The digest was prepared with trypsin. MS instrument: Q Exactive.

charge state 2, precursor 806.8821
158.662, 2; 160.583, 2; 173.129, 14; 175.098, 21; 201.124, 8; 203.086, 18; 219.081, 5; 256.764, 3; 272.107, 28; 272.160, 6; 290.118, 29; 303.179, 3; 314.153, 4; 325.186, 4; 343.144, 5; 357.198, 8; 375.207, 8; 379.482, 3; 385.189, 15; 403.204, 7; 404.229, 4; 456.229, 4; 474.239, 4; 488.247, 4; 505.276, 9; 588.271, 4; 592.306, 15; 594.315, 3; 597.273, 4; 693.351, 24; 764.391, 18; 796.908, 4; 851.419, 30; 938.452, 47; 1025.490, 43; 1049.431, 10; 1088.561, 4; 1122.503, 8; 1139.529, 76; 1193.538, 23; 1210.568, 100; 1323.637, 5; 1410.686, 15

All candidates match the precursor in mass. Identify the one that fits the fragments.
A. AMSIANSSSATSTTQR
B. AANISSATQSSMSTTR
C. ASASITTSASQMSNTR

The answer is A, AMSIANSSSATSTTQR. b and y ions that find a matching peak: 17 for A, 0 for B and 0 for C.

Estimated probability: 0.99
Peak labels: 173.129 int(SI-CO), 201.124 int(SI), 203.086 b2, 219.081 int(MS), 272.107 b3-H2O, 272.160 int(SIA), 290.118 b3, 303.179 y2, 375.207 a4, 385.189 b4-H2O, 403.204 b4, 404.229 y3, 456.229 b5-H2O, 474.239 b5, 488.247 y4-NH3, 505.276 y4, 592.306 y5, 597.273 y12-NH3++, 693.351 y6, 764.391 y7, 851.419 y8, 938.452 y9, 1025.490 y10, 1122.503 y11-NH3, 1139.529 y11, 1193.538 y12-NH3, 1210.568 y12, 1323.637 y13, 1410.686 y14